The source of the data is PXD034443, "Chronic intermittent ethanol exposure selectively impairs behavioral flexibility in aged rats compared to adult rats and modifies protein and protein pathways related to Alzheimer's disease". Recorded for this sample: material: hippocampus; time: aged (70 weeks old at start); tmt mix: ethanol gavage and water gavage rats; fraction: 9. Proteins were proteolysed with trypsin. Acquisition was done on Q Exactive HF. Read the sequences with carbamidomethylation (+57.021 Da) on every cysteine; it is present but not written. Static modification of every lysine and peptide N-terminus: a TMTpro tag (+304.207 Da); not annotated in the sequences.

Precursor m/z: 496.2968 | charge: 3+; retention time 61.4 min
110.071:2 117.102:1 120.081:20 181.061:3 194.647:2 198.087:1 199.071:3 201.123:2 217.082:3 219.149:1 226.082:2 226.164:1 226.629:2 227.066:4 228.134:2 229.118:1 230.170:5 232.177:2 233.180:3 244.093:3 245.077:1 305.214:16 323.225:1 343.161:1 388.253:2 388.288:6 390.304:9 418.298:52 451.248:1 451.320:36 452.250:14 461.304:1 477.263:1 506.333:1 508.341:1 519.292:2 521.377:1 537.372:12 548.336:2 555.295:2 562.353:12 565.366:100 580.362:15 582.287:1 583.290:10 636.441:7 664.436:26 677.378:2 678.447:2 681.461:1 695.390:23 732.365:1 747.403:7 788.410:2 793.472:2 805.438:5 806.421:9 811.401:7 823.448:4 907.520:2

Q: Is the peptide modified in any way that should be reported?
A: Nope.

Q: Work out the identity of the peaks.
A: 565.366 = b2; 418.298 = b1; 451.320 = y1; 664.436 = b3; 695.390 = y3; 120.081 = imm. F; 305.214 = cleaved tag; 580.362 = y2; 537.372 = a2; 562.353 = y2-18; 806.421 = y4-17; 390.304 = a1; 636.441 = a3; 805.438 = y4-18; 227.066 = internal DE-18; 823.448 = y4; 244.093 = internal QD; 217.082 = internal DE-28; 677.378 = y3-18; 228.134 = internal VQ; 907.520 = b5; 245.077 = internal DE; 343.161 = internal VQD; 226.164 = y1^2+

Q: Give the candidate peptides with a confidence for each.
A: LFVQDEK - 0.99

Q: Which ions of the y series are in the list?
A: y1, y2, y3 and y4.

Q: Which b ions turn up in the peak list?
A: b1, b2, b3 and b5.